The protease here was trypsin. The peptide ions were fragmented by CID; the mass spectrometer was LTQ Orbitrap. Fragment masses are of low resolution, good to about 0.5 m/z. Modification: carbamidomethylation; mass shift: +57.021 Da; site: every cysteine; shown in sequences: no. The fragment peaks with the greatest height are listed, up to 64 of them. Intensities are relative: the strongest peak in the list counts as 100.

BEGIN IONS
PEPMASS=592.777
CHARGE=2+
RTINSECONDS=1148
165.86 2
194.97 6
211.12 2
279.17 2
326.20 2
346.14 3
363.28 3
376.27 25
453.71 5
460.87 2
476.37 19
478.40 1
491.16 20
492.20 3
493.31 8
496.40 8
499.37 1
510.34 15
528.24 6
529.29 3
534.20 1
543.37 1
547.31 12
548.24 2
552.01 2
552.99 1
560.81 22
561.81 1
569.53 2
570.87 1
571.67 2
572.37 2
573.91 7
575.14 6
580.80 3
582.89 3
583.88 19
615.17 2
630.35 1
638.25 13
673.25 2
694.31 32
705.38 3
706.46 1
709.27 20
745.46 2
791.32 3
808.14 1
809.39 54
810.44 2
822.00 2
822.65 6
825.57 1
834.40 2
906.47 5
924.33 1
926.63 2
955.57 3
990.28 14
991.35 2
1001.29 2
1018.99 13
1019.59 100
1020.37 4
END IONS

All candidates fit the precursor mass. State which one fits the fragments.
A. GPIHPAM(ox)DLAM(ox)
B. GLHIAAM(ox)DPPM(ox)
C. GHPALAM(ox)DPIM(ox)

Choice C (GHPALAM(ox)DPIM(ox)). Series b and y, matched ions: 3 for A, 5 for B and 18 for C.

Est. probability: 0.99
Explained peaks: 1019.59 [b10], 809.39 [b8], 694.31 [b7], 376.27 [y3], 491.16 [y4], 709.27 [y6], 583.88 [precursor-18^2+], 476.37 [b5], 510.34 [b10^2+], 990.28 [y9], 638.25 [y5], 547.31 [b6], 194.97 [b2], 906.47 [b9], 791.32 [b8-18], 492.20 [y4 isotope], 363.28 [b4], 810.44 [b8 isotope], 279.17 [y2], 991.35 [y9 isotope], 548.24 [b6 isotope]